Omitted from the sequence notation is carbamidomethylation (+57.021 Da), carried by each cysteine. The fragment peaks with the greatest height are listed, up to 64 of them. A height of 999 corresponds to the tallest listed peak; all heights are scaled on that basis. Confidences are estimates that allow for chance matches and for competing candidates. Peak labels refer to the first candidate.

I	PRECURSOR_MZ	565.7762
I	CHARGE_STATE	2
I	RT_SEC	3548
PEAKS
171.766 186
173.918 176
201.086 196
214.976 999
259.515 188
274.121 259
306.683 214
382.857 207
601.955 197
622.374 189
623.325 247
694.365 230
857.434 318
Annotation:
- b2+, 274.121
- y5+, 623.325
- y6+, 694.365
- y7+, 857.434
Top hit: LCYAGPFFR - probable
Elemental formula: C54H75N13O12S | Calculated mass: 1129.5379 Da | Explained intensity: 29% | Bonds covered: 3 of 8 | Protein's organism: Mycobacterium tuberculosis | Observed mass: 1129.538 Da

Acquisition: The material is from Mycobacterium tuberculosis. Sample details: material: cells; medium: Middlebrook 7H9 with OADC; extract: whole-cell lysate, in-gel trypsin digest. Proteolysis: trypsin. Instrument of acquisition: Q Exactive.